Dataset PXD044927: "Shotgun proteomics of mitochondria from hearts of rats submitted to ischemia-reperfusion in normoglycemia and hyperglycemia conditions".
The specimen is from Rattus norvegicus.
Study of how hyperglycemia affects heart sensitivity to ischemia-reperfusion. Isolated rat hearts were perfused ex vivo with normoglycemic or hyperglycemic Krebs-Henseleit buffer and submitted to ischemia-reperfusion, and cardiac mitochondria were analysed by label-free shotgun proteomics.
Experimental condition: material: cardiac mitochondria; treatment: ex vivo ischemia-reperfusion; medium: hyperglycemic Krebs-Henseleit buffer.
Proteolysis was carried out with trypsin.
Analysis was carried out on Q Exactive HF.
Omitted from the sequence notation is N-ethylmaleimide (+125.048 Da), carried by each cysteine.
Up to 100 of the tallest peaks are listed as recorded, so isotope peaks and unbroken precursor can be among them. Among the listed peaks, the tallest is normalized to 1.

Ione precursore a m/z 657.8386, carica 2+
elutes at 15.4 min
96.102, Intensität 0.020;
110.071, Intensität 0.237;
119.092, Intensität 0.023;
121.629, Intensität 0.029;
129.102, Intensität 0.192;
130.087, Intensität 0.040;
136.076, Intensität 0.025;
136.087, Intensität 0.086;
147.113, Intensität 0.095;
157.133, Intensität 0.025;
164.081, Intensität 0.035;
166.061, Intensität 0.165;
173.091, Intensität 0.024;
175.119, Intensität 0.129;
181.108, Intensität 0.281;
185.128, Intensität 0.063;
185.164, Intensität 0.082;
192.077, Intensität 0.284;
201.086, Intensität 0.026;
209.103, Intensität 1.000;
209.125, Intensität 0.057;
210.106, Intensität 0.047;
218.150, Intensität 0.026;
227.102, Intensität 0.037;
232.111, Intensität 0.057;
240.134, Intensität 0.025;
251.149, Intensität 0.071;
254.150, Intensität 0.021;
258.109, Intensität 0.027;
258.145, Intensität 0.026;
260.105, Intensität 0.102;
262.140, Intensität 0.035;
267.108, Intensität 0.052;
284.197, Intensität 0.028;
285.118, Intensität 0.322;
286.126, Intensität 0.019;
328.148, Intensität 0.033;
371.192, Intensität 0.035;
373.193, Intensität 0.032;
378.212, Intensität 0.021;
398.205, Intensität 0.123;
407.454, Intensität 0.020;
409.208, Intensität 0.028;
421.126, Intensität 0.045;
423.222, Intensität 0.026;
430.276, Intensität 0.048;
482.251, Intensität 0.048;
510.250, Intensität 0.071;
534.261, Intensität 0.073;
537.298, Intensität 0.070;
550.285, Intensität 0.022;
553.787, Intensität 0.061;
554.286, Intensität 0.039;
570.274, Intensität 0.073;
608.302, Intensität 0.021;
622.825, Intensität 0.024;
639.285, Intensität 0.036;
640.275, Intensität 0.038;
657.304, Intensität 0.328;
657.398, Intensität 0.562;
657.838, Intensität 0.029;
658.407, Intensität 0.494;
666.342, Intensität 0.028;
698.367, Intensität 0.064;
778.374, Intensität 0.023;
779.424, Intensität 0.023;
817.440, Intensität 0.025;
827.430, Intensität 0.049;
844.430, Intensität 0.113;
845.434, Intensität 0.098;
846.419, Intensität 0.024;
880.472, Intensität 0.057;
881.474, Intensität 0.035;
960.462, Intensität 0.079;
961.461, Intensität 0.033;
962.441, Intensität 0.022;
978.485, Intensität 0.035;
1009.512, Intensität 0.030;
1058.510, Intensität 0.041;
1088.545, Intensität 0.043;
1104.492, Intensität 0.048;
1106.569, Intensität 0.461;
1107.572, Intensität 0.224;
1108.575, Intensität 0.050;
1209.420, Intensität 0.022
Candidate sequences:
1) AHPETLEKFDK, secure, 99%
Molecular formula: C59H91N15O19
Calculated mass: 1313.6616 Da
Mass error: +0.8 ppm
Share of listed intensity explained: 43%
Cleavages seen: 9 of 10
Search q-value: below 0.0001
Source protein: Myoglobin (Mb, Q9QZ76)
Residues: 36-46
Observed mass: 1313.663 Da
Order not fixed by the main ion series: A1-H2
Assigned peaks: 147.11 [y1], 262.14 [y2], 409.21 [y3], 537.30 [y4], 666.34 [y5], 779.42 [y6], 880.47 [y7], 1009.51 [y8], 1106.57 [y9], 553.79 [y9(2+)], 209.10 [b2], 778.37 [b7], 129.10 [y1-H2O], 130.09 [y1-NH3], 1088.55 [y9-H2O], 181.11 [a2], 657.84 [prec(2+)], 227.10 [internal PE], 240.13 [internal EK-H2O], 258.15 [internal EK], 328.15 [internal PET], 570.27 [internal PETLE], 698.37 [internal PETLEK], 110.07 [immonium H], 210.11 [b2 M+1], 554.29 [y9(2+) M+1], 881.47 [y7 M+1], 1107.57 [y9 M+1], 1108.58 [y9 M+2]